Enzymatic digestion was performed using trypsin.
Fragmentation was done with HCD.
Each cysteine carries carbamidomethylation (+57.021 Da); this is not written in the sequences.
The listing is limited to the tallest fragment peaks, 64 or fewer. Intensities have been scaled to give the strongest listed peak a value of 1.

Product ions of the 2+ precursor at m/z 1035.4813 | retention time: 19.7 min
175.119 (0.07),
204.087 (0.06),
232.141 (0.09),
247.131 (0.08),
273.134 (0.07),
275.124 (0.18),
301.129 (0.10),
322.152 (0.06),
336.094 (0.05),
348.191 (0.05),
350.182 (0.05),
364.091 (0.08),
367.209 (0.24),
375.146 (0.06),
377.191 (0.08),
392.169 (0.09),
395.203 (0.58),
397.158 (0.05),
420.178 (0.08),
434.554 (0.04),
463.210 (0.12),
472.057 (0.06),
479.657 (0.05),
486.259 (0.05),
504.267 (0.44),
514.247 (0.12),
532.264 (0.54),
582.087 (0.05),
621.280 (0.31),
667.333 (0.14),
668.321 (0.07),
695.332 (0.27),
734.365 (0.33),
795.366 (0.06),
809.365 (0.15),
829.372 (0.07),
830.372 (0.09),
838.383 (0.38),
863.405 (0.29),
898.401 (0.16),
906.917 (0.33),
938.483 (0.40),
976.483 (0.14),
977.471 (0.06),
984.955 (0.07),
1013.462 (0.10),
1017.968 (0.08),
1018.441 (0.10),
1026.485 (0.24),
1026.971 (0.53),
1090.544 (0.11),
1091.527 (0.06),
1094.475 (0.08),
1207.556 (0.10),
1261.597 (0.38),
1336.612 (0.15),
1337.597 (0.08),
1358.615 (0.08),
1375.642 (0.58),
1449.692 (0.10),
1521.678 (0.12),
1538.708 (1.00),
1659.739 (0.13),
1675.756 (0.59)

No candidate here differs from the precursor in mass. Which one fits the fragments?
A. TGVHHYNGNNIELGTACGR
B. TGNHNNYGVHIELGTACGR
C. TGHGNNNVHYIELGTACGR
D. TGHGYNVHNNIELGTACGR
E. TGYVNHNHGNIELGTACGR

(A)
Matched ions (b and y): 24 for A, 13 for B, 13 for C, 14 for D and 14 for E.

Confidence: confident, 99%
Assigned peaks: {"y14": 1538.708, "y15": 1675.756, "b4": 395.203, "y13": 1375.642, "b5": 532.264, "precursor-NH3^2": 1026.971, "a5": 504.267, "y12": 1261.597, "y15^2": 838.383, "y7": 734.365, "y16^2": 906.917, "y6": 621.280, "y8": 863.405, "b6": 695.332, "a4": 367.209, "precursor-H2O^2": 1026.485, "internal HH": 275.124, "y16-NH3^2": 898.401, "b7": 809.365, "b12": 1336.612, "a6": 667.333, "y9": 976.483, "b5-H2O": 514.247, "y4": 463.210, "y14-NH3": 1521.678, "y10": 1090.544, "b11": 1207.556, "b13": 1449.692, "internal HY": 301.129, "y3": 392.169, "y2": 232.141, "b4-H2O": 377.191, "b10": 1094.475, "y13-NH3": 1358.615, "internal HH-CO": 247.131, "y1": 175.119, "y15-H2O^2": 829.372, "internal HY-CO": 273.134, "y18^2": 984.955, "y3-NH3": 375.146, "b15-H2O^2": 795.366}